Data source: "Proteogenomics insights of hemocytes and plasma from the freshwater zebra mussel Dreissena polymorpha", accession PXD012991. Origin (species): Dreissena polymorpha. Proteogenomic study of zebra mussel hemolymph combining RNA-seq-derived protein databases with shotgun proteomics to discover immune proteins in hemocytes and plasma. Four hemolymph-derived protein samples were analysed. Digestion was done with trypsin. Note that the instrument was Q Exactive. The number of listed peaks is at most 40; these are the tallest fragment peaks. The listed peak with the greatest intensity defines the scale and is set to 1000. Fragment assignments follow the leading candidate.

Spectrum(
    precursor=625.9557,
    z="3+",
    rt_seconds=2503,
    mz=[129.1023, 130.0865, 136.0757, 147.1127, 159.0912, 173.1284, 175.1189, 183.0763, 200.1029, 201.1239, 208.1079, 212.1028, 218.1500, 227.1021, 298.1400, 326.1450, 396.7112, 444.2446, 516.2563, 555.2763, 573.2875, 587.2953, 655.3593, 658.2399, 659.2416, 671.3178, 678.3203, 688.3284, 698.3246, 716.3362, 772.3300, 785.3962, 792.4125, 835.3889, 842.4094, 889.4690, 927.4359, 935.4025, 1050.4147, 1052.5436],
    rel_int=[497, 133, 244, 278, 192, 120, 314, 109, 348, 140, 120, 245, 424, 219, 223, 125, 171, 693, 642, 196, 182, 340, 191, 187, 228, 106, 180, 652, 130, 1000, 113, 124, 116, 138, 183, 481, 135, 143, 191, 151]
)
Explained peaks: 716.34: b(6), 444.24: y(4), 516.26: b(4), 129.10: y(1)-H2O, 218.15: y(2), 587.30: b(5), 147.11: y(1), 212.10: internal PN, 298.14: internal AEP, 227.10: internal EP, 555.28: y(5)-H2O, 573.29: y(5), 201.12: y(2)-NH3, 835.39: y(7), 927.44: b(8), 130.09: y(1)-NH3, 698.32: b(6)-H2O, 326.15: internal PNN
Best hit: RPFDAEPNNFDEPEAK, probability 99%
Error: +0.9 ppm
Matched intensity: 55%
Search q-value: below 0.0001
From protein: K Homology domain-containing protein (DPMN_150610, A0A9D4FE32)